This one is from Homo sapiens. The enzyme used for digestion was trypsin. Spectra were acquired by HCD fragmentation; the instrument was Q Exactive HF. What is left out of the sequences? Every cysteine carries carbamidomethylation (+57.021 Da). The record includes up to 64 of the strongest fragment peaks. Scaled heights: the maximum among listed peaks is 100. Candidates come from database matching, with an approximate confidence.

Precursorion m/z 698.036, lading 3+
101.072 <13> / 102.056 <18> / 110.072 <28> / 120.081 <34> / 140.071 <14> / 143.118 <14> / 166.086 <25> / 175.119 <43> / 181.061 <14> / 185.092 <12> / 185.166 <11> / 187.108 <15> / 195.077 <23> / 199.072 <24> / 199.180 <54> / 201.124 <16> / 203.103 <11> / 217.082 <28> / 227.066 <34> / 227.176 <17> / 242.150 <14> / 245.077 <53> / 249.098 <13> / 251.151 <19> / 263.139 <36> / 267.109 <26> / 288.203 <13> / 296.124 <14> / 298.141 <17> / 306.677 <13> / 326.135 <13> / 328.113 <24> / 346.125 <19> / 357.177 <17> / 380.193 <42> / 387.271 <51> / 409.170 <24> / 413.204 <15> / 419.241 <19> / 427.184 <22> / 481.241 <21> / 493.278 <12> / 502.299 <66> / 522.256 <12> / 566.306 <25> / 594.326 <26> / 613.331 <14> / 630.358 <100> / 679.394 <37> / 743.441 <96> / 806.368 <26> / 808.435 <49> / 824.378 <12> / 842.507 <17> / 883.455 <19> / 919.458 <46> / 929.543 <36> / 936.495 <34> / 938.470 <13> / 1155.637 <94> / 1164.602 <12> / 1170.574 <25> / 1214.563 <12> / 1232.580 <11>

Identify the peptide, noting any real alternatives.
EDVTLEHLPESVLQDVIR
Confidence in the match: firm

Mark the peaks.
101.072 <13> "immonium Q" / 102.056 <18> "a1" / 110.072 <28> "immonium H" / 120.081 <34> "?" / 140.071 <14> "?" / 143.118 <14> "?" / 166.086 <25> "?" / 175.119 <43> "y1" / 181.061 <14> "?" / 185.092 <12> "?" / 185.166 <11> "?" / 187.108 <15> "internal-SV" / 195.077 <23> "?" / 199.072 <24> "?" / 199.180 <54> "?" / 201.124 <16> "internal-VT" / 203.103 <11> "?" / 217.082 <28> "a2" / 227.066 <34> "b2-H2O" / 227.176 <17> "?" / 242.150 <14> "internal-LQ" / 245.077 <53> "b2" / 249.098 <13> "internal-EH-H2O" / 251.151 <19> "internal-HL" / 263.139 <36> "?" / 267.109 <26> "internal-EH" / 288.203 <13> "y2" / 296.124 <14> "?" / 298.141 <17> "?" / 306.677 <13> "y5-H2O(2+)" / 326.135 <13> "b3-H2O" / 328.113 <24> "?" / 346.125 <19> "?" / 357.177 <17> "internal-LQD" / 380.193 <42> "internal-LEH" / 387.271 <51> "y3" / 409.170 <24> "?" / 413.204 <15> "internal-PESV" / 419.241 <19> "?" / 427.184 <22> "b4-H2O" / 481.241 <21> "internal-TLEH" / 493.278 <12> "internal-LEHL" / 502.299 <66> "y4" / 522.256 <12> "?" / 566.306 <25> "?" / 594.326 <26> "?" / 613.331 <14> "y5-NH3" / 630.358 <100> "y5" / 679.394 <37> "?" / 743.441 <96> "y6" / 806.368 <26> "b7-H2O" / 808.435 <49> "?" / 824.378 <12> "b7" / 842.507 <17> "y7" / 883.455 <19> "?" / 919.458 <46> "b8-H2O" / 929.543 <36> "y8" / 936.495 <34> "?" / 938.470 <13> "?" / 1155.637 <94> "y10" / 1164.602 <12> "?" / 1170.574 <25> "?" / 1214.563 <12> "?" / 1232.580 <11> "b11-H2O"

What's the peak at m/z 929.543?
The identity of the m/z 929.543 peak is y8: the last 8 residues (SVLQDVIR), charge 1+.

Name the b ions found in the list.
b2 and b7.

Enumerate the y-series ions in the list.
y1, y2, y3, y4, y5, y6, y7, y8 and y10.